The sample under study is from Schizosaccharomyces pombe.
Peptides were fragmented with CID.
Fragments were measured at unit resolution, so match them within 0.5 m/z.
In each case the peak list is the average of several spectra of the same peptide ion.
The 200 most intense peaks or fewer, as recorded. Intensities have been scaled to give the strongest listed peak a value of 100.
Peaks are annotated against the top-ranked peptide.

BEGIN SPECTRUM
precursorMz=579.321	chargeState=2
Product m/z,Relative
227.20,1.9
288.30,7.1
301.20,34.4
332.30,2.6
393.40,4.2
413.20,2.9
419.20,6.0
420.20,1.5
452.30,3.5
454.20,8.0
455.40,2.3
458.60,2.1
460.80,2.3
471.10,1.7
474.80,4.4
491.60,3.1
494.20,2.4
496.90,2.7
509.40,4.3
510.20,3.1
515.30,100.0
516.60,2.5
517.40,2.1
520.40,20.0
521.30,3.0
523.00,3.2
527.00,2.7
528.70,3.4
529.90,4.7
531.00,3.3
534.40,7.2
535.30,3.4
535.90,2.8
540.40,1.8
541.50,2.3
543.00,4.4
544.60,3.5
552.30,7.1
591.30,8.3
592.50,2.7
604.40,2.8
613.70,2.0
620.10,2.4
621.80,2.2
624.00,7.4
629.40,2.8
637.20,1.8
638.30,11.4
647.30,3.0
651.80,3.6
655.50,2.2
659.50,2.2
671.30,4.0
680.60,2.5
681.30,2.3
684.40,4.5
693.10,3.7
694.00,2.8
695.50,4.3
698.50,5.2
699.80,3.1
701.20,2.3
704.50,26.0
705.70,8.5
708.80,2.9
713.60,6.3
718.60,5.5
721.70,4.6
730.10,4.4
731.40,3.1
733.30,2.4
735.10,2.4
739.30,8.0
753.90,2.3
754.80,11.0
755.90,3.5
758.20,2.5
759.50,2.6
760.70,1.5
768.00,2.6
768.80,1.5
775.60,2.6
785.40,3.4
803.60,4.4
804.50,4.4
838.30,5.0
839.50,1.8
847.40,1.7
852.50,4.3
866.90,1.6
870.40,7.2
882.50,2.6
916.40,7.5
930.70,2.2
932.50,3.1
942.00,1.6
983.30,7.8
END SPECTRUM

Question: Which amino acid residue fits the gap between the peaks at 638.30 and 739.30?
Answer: Observed 101.00, residue mass 101.05, matched to threonine (T).

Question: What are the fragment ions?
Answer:
* 419.20 = y3 +MLR
* 520.40 = y4 +T
* 591.30 = y5 +A
* 704.50 = y6 +I
* 932.50 = y8 +EV
* 515.30 = y9^2+ +P
* 454.20 = b5
* 638.30 = b7 +IA
* 739.30 = b8 +T
* 870.40 = b9 +M
* 785.40 = y7-H2O
* 420.20 = y3 isotope
* 455.40 = b5 isotope
* 521.30 = y4 isotope

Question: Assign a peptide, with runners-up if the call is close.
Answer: GAPEVIATMLR
Match confidence: very strong

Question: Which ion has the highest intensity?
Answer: m/z 515.30 is identified as y9^2+, representing the last 9 residues (PEVIATMLR), charge 2+.

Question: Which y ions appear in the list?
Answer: y3, y4, y5, y6, y8 and y9.

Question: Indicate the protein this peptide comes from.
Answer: Endoplasmic reticulum transmembrane helix translocase (cta4, O14072), residues 615 to 625.

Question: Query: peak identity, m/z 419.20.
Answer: What appears at m/z 419.20 is y3, namely the last 3 residues (MLR), charge 1+.